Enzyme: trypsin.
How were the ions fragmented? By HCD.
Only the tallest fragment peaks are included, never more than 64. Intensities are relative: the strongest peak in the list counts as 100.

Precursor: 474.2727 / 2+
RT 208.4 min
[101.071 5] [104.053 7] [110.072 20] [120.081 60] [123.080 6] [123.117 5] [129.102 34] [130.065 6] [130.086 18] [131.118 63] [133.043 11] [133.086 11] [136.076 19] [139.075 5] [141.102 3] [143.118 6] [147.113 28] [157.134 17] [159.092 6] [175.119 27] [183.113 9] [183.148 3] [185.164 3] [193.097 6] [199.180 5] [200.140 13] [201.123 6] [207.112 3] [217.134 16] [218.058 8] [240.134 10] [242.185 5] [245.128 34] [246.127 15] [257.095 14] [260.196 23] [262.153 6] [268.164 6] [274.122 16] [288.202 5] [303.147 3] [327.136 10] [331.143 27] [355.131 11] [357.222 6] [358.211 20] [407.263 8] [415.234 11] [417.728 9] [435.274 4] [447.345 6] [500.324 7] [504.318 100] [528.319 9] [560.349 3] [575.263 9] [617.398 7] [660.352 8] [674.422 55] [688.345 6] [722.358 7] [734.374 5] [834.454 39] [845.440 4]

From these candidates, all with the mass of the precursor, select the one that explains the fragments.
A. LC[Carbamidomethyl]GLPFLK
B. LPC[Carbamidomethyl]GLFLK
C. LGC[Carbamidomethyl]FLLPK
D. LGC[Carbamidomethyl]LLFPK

The answer is A, LC[Carbamidomethyl]GLPFLK. Match counts for b and y ions: 11 for A, 6 for B, 5 for C and 6 for D.

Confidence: 0.99
Peaks accounted for: 504.32 (y(4)), 120.08 (Imm-F), 674.42 (y(6)), 834.45 (y(7)), 245.13 (internal-PF), 129.10 (y(1)-H2O), 147.11 (y(1)), 331.14 (b(3)), 260.20 (y(2)), 358.21 (internal-LPF), 130.09 (y(1)-NH3), 217.13 (internal-PF-CO), 274.12 (b(2)), 246.13 (a(2)), 133.04 (Imm-C(cam)), 415.23 (internal-GLPF), 417.73 (y(7)^2), 218.06 (internal-C[Carbamidomethyl]G), 660.35 (a(6)), 407.26 (y(3)), 617.40 (y(5)), 268.16 (internal-GLP), 688.35 (b(6)), 242.19 (y(2)-H2O), 303.15 (a(3))